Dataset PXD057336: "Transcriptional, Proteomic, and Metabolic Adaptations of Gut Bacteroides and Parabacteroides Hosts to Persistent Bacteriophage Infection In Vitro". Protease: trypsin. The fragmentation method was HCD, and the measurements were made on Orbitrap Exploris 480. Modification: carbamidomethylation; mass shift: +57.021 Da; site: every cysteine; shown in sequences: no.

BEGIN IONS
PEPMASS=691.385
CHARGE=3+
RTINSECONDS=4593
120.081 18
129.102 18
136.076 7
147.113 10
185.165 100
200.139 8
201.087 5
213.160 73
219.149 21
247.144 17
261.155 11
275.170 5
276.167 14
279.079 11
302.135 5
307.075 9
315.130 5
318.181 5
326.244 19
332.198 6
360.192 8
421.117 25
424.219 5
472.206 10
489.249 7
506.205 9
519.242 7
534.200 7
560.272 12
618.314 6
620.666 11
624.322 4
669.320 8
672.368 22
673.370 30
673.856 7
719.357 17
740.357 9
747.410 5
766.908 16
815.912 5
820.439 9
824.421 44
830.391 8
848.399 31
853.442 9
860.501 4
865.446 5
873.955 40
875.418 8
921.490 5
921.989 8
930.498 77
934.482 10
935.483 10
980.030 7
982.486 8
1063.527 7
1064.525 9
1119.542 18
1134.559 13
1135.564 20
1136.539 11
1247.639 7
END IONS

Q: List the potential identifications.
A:
1. LVLVDSVVKHELASSAYNK 0.99

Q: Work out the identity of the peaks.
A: y1 (147.113), y2 (261.155), y3 (424.219), y6 (669.320), y7 (740.357), y8 (853.442), y9 (982.486), y10 (1119.542), y10^2 (560.272), y11 (1247.639), y11^2 (624.322), y12^2 (673.856), y14^2 (766.908), y15^2 (824.421), y16^2 (873.955), y17^2 (930.498), y17^3 (620.666), y18^2 (980.030), b2 (213.160), b3 (326.244), y1-H2O (129.102), y15-NH3^2 (815.912), y16-NH3^2 (865.446), y17-H2O^2 (921.490), y17-NH3^2 (921.989), a2 (185.165), int VDS (302.135), immonium Y (136.076)